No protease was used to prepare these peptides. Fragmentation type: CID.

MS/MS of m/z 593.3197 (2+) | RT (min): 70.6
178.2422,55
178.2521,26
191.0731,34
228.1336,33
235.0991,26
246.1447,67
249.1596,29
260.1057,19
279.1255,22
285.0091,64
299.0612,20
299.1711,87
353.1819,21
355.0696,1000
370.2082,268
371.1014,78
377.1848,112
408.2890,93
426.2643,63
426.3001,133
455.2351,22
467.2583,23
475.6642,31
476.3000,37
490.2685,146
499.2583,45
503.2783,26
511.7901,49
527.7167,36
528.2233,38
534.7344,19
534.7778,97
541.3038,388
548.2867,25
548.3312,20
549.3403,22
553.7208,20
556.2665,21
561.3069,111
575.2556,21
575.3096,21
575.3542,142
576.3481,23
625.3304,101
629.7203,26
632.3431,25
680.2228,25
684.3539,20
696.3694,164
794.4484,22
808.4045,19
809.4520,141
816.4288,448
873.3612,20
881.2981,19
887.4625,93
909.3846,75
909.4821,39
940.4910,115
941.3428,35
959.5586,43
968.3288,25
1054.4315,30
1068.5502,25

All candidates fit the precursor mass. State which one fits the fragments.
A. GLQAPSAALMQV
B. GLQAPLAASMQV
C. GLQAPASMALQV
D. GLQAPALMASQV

Candidate A. Match counts for b and y ions: 15 for A, 10 for B, 10 for C and 8 for D.

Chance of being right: 99%
Fragment assignments: {"y_2-H2O": 228.1336, "y_2": 246.1447, "b_3": 299.1711, "b_4-NH3": 353.1819, "b_4": 370.2082, "y_3": 377.1848, "b_5": 467.2583, "y_4": 490.2685, "y_5": 561.3069, "b_7": 625.3304, "y_6": 632.3431, "b_8": 696.3694, "b_9": 809.4520, "y_8": 816.4288, "y_9": 887.4625, "b_10": 940.4910, "b_11": 1068.5502}